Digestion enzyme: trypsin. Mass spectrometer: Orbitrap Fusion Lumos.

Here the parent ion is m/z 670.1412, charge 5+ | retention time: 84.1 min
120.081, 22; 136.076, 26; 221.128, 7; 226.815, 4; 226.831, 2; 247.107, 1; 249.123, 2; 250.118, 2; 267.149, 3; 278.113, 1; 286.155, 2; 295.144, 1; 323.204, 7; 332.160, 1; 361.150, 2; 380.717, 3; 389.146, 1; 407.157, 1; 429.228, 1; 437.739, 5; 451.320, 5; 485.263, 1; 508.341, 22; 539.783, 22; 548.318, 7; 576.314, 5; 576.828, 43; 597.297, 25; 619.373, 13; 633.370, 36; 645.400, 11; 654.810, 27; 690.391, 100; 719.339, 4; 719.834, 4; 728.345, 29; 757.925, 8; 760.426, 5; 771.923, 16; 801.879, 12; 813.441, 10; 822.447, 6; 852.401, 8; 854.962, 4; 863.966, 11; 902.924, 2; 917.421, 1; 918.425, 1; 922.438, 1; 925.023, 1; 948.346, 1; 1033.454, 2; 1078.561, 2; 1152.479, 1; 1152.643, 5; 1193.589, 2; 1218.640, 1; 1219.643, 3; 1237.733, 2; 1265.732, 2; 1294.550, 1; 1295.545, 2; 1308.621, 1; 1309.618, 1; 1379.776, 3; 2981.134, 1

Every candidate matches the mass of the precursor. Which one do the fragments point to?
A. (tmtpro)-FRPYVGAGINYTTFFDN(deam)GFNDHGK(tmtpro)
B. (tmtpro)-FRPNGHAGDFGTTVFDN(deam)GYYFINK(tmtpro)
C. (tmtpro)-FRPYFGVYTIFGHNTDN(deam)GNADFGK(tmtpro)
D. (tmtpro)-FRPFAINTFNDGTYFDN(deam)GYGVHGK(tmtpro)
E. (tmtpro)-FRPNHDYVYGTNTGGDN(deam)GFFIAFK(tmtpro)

A. Count of matched b and y ions: 26 for A, 2 for B, 2 for C, 4 for D and 1 for E.

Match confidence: confident
Assignments:
- 120.081: Imm-F
- 136.076: Imm-Y
- 221.128: TF-CO internal
- 249.123: TF internal
- 250.118: NY-CO internal
- 267.149: FF-CO internal
- 278.113: NY internal
- 295.144: FF internal
- 323.204: y3^2
- 380.717: y4^2
- 429.228: y5-NH3^2
- 437.739: y5^2
- 451.320: y1
- 508.341: y2
- 539.783: y7^2
- 548.318: b7^2
- 576.828: b8^2
- 597.297: y8^2
- 633.370: b9^2
- 645.400: y3
- 654.810: y9^2
- 690.391: b10^2
- 719.339: y10-H2O^2
- 719.834: y10-NH3^2
- 728.345: y10^2
- 760.426: y4
- 771.923: b11^2
- 801.879: y11^2
- 813.441: b12-H2O^2
- 822.447: b12^2
- 852.401: y12^2
- 863.966: b13-H2O^2
- 902.924: y13^2
- 1078.561: y7
- 1152.643: b8
- 1193.589: y8
- 1237.733: a9
- 1265.732: b9
- 1308.621: y9
- 1309.618: y9 isotope
- 1379.776: b10